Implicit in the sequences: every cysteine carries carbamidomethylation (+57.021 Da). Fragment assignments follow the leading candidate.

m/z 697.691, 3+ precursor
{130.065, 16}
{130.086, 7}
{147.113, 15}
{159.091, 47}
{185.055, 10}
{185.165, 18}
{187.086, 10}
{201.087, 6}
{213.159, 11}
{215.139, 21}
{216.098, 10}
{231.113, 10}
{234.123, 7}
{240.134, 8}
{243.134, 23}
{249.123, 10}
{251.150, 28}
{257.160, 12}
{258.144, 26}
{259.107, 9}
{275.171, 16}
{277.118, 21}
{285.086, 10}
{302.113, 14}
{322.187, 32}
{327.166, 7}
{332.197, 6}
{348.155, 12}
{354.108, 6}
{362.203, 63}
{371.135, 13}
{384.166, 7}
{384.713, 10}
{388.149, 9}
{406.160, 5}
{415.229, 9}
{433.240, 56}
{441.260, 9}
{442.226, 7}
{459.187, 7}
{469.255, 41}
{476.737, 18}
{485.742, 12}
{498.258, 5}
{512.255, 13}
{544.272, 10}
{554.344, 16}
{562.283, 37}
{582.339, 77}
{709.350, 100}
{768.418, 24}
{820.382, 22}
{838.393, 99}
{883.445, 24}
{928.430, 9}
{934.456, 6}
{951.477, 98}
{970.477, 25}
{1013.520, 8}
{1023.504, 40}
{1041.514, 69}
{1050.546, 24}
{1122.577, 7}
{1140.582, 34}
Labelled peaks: 147.113 y1, 275.171 y2, 362.203 y3, 433.240 y4, 562.283 y5, 709.350 y6, 838.393 y7, 951.477 y8, 1050.546 y9, 251.150 b2, 322.187 b3, 469.255 b4, 582.339 b5, 768.418 b6, 384.713 b6 2+, 883.445 b7, 442.226 b7 2+, 970.477 b8, 485.742 b8 2+, 1041.514 b9, 1140.582 b10, 130.086 y1-NH3, 257.160 y2-H2O, 258.144 y2-NH3, 415.229 y4-H2O, 544.272 y5-H2O, 820.382 y7-H2O, 934.456 y8-NH3, 476.737 b8-H2O 2+, 1023.504 b9-H2O, 512.255 b9-H2O 2+, 1122.577 b10-H2O, 441.260 a4, 554.344 a5, 1013.520 a9, 185.165 int(VL-CO), 201.087 int(EA), 213.159 int(VL), 215.139 int(LE-CO), 216.098 int(SQ), 243.134 int(LE), 249.123 int(EF-CO), 259.107 int(EF-H2O), 277.118 int(EF), 302.113 int(WD), 332.197 int(AFI), 348.155 int(FEA), 388.149 int(EFE-H2O), 406.160 int(EFE), 159.091 immonium W
Shortlist:
  LHAFIWDSAVLEFEASQK: 0.99
Calculated monoisotopic mass: 2090.0473 Da
Share of listed intensity explained: 91%
Species: Mus musculus
Observed mass: 2090.051 Da
Order not fixed by the main ion series: L1-H2

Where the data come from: Sampled organism(s): Mus musculus. Experimental condition: genotype: PSD95-GFP knock-in, Cre in CaMKII excitatory neurons; neuron type: excitatory; extract: GFP nanobody pull-down of PSD95 complexes. Digestion: trypsin. Spectra from LTQ, fragmentation method HCD.